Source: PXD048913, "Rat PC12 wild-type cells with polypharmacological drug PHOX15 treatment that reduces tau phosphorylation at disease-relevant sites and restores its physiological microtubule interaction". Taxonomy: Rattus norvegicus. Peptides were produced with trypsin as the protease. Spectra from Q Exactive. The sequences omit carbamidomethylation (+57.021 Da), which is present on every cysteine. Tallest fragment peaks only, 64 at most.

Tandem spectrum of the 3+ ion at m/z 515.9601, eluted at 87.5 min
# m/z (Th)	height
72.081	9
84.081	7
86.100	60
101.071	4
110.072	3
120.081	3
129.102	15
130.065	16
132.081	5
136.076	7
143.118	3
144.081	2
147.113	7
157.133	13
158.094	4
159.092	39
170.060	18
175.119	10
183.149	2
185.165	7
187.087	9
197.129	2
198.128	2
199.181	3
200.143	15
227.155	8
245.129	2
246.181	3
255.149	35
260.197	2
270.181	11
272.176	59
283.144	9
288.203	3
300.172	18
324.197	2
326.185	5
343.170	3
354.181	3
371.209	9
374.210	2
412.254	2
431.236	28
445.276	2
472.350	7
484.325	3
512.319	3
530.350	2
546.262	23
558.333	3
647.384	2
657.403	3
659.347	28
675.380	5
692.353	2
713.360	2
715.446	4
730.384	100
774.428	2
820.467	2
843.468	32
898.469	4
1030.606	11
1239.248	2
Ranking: {"LRELYPSLEGQLK": 0.90}
PTMs: none | Precursor mass error: +1.4 ppm | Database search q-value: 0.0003 | Measured neutral mass: 1544.858 Da
Peak labels: 147.113 y1, 260.197 y2, 445.276 y4, 774.428 y7, 512.319 b4, 675.380 b5, 129.102 y1-H2O, 484.325 a4, 647.384 a5, 84.081 K-NH3 immonium, 101.071 Q immonium, 136.076 Y immonium
Probably co-isolated: WLAIDANAR (2+, m/z 515.28): 175.119 y1, 300.172 b2, 371.209 b3, 431.236 y4, 546.262 y5, 659.347 y6, 730.384 y7, 843.468 y8